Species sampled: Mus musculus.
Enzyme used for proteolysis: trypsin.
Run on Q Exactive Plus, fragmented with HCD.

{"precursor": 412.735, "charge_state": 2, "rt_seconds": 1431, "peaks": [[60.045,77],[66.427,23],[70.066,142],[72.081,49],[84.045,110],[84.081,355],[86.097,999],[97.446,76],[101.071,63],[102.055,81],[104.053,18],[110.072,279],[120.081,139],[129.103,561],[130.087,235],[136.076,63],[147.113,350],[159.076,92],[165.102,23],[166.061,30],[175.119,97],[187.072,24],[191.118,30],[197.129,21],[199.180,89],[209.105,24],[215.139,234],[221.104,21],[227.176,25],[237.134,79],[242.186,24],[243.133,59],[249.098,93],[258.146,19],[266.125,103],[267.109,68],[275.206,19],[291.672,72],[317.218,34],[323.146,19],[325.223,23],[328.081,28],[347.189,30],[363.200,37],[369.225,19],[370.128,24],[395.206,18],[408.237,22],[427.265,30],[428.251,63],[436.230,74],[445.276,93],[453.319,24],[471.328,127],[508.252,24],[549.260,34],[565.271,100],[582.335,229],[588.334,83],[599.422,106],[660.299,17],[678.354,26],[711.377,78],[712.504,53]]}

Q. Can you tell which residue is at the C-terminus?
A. Residue: lysine (K).

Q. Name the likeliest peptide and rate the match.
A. LEHQGIK 99%

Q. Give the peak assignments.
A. 84.05 E-H2O immonium, 84.08 K-NH3 immonium, 86.10 L/I immonium, 101.07 Q immonium, 102.06 E immonium, 110.07 H immonium, 129.10 y1-H2O, 130.09 y1-NH3, 147.11 y1, 215.14 a2, 242.19 y2-H2O, 243.13 b2, 249.10 internal EH-H2O, 266.13 internal HQ, 267.11 internal EH, 291.67 y5^2, 317.22 y3, 323.15 internal HQG, 347.19 y6-H2O^2, 427.27 y4-H2O, 428.25 y4-NH3, 436.23 internal HQGI, 445.28 y4, 508.25 b4, 565.27 b5, 582.34 y5, 678.35 b6, 711.38 y6

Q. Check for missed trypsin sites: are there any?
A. It has none.

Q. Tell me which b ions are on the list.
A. b2, b4, b5 and b6.

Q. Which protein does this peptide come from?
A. Vacuolar protein sorting-associated protein 26B (Vps26b, Q8C0E2), residues 61 to 67.

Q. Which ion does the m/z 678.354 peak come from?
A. Ion: b6. m/z: 678.354. Corresponds to the first 6 residues (LEHQGI), charge 1+.